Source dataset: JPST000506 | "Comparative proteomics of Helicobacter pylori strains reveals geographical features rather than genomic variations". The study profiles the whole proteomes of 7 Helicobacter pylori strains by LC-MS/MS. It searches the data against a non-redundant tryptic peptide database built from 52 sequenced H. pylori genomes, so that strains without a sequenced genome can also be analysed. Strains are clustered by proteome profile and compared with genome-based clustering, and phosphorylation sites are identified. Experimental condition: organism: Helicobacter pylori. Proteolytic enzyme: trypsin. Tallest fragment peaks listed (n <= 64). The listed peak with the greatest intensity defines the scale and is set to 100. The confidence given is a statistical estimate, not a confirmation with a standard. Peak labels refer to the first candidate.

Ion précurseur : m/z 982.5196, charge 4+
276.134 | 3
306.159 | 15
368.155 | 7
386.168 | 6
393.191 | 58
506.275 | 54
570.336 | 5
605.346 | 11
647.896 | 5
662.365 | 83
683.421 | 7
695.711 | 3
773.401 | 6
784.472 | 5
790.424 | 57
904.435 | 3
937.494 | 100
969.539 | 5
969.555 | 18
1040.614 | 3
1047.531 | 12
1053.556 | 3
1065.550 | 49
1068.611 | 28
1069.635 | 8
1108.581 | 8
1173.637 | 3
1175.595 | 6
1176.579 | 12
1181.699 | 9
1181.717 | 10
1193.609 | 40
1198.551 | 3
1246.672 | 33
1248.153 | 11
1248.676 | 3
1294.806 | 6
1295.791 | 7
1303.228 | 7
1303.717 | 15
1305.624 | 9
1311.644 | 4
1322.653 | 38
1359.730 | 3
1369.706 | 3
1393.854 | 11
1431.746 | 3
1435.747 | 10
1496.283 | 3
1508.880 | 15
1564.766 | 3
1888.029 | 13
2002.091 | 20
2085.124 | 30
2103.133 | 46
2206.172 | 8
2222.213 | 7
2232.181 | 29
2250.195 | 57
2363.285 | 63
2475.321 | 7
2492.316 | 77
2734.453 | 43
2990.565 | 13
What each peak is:
306.159	y2
393.191	y3
506.275	y4
605.346	y5
662.365	y6
790.424	y7
937.494	y8
1065.550	y9
1193.609	y10
1322.653	y11
1435.747	y12
1564.766	y13
570.336	b5
683.421	b6
784.472	b7
969.555	b9
1068.611	b10
1181.699	b11
647.896	b12^2
1393.854	b13
1508.880	b14
1888.029	b17
2002.091	b18
2103.133	b19
2250.195	b20
2363.285	b21
2492.316	b22
1246.672	b22^2
2734.453	b24
1431.746	b25^2
2990.565	b26
773.401	y7-NH3
1047.531	y9-H2O
1175.595	y10-H2O
1176.579	y10-NH3
1305.624	y11-NH3
2085.124	b19-H2O
2232.181	b20-H2O
1173.637	b21-NH3^2
2475.321	b22-NH3
1040.614	a10
2222.213	a20
276.134	QF internal
368.155	EQQ-H2O internal
386.168	EQQ internal
Assignment: RLNSVLTGQVILVDHNQNTFIEIEQQFQGVLSMR, tentative, 55%; or RLNSVLTGQVILVDNHQNTFIEIEQQFQGVLSMR, tentative, 40%
Another sequence also explains some of the peaks.
Precursor neutral mass: 3926.049 Da